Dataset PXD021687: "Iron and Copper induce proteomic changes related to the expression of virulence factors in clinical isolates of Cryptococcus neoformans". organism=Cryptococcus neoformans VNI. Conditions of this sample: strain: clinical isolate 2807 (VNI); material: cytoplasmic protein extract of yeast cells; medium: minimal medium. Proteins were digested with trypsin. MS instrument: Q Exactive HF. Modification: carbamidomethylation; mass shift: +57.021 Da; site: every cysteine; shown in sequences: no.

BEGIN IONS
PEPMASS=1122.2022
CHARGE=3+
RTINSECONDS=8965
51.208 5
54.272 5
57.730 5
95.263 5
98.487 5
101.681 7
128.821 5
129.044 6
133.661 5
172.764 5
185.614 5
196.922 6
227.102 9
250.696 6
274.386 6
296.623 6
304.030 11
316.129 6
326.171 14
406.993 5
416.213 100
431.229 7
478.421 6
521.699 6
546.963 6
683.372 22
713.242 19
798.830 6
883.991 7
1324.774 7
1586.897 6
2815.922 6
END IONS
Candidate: QTPVGDEIFSYVGQWEVEEPEVYPGIPGDK (60%); none of these (40%)
Precursor neutral mass: 3363.585 Da
Explained peaks: 416.213 y4 | 683.372 y7 | 326.171 internal PEV | 431.229 internal YPGI